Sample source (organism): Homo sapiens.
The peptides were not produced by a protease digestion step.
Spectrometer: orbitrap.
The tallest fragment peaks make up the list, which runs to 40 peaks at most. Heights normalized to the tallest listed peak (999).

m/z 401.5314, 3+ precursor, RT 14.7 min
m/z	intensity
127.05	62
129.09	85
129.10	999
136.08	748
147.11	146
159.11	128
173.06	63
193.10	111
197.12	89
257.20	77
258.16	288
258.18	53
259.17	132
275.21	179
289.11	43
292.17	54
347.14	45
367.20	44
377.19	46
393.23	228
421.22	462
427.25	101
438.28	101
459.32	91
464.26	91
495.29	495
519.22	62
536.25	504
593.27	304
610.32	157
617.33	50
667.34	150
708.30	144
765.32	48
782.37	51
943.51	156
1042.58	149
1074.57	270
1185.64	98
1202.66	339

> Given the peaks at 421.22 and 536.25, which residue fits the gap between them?
gap=115.03; residue=aspartate (D); residue mass=115.03

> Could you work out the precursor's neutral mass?
The calculation (m/z − 1.00728) × 3 returns 1201.572 Da.

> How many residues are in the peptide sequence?
Its length is 10 residues.

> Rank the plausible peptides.
RTYDGDGYKK
Confidence: firm, 99%
Alternative assignments: none found

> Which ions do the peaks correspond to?
147.11: y1+; 275.21: y2+; 495.29: y4+; 610.32: y5+; 667.34: y6+; 782.37: y7+; 258.16: b2+; 421.22: b3+; 536.25: b4+; 593.27: b5+; 708.30: b6+; 765.32: b7+; 129.10: y1-H2O+; 257.20: y2-H2O+; 258.18: y2-NH3+; 519.22: b4-NH3+; 393.23: a3+; 173.06: internal DG; 292.17: internal YK; 136.08: Imm-Y

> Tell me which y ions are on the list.
y1, y2, y4, y5, y6 and y7.